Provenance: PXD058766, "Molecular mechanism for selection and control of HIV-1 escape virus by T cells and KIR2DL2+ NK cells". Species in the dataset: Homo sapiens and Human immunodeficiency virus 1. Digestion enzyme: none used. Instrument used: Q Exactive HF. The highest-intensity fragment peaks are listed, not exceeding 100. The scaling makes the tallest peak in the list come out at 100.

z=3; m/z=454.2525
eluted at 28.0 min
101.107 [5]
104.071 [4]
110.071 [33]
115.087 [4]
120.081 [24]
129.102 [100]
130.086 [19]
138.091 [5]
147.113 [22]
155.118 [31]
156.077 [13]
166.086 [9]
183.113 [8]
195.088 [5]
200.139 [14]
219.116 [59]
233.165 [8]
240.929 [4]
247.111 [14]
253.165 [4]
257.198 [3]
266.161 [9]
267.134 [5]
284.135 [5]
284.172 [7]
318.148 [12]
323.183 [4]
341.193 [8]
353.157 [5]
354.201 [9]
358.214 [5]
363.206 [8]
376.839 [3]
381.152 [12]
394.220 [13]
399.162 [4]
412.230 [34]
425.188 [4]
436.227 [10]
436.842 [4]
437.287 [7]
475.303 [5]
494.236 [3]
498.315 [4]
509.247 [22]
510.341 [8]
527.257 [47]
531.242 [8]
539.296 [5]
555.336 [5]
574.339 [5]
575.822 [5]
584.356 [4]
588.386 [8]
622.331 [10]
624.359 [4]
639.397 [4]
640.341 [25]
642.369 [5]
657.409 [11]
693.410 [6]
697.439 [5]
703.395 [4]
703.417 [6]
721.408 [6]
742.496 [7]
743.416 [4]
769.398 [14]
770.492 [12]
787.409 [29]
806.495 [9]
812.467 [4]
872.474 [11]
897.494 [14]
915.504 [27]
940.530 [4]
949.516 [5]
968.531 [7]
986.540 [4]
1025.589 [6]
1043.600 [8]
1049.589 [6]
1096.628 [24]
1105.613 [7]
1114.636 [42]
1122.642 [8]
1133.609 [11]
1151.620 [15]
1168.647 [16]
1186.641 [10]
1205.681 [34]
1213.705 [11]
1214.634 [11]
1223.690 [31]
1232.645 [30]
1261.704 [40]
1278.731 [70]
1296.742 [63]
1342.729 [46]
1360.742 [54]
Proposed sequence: M(ox)VAKKFLDAGHK (confident, 99%)
Mods: oxidation on M1
Monoisotopic mass: 1359.7333 Da
Error: +1.7 ppm
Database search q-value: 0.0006
Source protein: Protein disulfide-isomerase A3 (PDIA3, P30101)
Species: Homo sapiens
Measured neutral mass: 1359.736 Da
Residues the ladder does not order: none
Assignments:
147.113 y1
284.172 y2
341.193 y3
412.230 y4
527.257 y5
640.341 y6
787.409 y7
915.504 y8
1043.600 y9
1114.636 y10
1213.705 y11
247.111 b2
318.148 b3
574.339 b5
721.408 b6
949.516 b8
539.296 b10²⁺
1214.634 b11
129.102 y1-H2O
130.086 y1-NH3
266.161 y2-H2O
323.183 y3-H2O
394.220 y4-H2O
509.247 y5-H2O
622.331 y6-H2O
769.398 y7-H2O
897.494 y8-H2O
1025.589 y9-H2O
1096.628 y10-H2O
183.113 b2-CH4SO
510.341 b5-CH4SO
657.409 b6-CH4SO
703.395 b6-H2O
770.492 b7-CH4SO
219.116 a2
693.410 a6
1186.641 a11
1360.742 parent
381.152 int DAGH
475.303 int AKKF
101.107 K immonium
110.071 H immonium
120.081 F immonium